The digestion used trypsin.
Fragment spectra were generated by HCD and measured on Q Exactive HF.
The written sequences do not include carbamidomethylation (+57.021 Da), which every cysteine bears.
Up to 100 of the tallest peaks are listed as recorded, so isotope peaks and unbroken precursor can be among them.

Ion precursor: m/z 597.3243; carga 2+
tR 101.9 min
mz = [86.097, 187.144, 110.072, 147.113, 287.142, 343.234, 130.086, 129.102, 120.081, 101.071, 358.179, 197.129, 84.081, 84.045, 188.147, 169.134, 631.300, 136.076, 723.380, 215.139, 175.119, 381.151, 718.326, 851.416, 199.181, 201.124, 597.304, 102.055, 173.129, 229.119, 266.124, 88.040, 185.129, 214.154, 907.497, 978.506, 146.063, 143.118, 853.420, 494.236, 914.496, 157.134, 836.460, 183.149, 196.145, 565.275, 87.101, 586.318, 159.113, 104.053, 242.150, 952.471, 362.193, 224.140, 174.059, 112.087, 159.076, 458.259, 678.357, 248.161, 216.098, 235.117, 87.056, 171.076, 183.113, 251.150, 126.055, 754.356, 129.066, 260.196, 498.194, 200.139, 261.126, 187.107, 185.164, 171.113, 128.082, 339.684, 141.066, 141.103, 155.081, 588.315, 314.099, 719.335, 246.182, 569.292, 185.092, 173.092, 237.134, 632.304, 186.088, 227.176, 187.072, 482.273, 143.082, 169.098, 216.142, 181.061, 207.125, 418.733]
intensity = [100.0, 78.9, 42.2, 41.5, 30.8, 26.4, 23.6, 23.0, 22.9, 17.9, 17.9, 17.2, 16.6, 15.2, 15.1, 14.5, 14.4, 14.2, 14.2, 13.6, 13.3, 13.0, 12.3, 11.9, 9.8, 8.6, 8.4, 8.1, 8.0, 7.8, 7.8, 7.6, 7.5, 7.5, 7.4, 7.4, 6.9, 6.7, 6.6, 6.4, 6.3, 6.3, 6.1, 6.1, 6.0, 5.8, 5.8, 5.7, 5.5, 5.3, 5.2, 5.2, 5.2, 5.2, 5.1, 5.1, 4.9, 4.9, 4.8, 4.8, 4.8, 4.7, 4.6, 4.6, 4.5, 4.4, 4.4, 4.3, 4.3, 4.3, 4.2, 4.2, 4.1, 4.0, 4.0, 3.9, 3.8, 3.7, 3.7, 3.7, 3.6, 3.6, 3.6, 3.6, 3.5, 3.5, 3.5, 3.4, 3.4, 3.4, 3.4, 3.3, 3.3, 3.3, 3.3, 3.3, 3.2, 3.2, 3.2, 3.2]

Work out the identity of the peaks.
147.113: y1+ +K, 246.182: y2+ +V, 343.234: y3+ +P, 458.259: y4+ +D, 586.318: y5+ +Q, 723.380: y6+ +H, 362.193: y6++, 836.460: y7+ +L, 418.733: y7++, 907.497: y8+ +A, 174.059: b1+ +[Acetyl]-M, 287.142: b2+ +L, 358.179: b3+ +A, 851.416: b7+, 129.102: y1-H2O+, 130.086: y1-NH3+, 569.292: y5-NH3+, 146.063: a1+, 588.315: parent-H2O++, 381.151: HQD internal, 494.236: LHQD internal, 84.045: imm. Q-NH3, 84.081: imm. K-NH3, 86.097: imm. L/I, 88.040: imm. D, 101.071: imm. Q, 104.053: imm. M, 110.072: imm. H, 87.101: imm. L/I isotope

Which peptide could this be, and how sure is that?
[Acetyl]-MLALHQDPVK
Confidence in the match: 99%

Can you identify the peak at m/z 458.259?
The ion y4+ gives the peak at m/z 458.259; it corresponds to the last 4 residues (DPVK), charge 1+.

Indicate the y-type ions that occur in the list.
y1, y2, y3, y4, y5, y6, y7 and y8.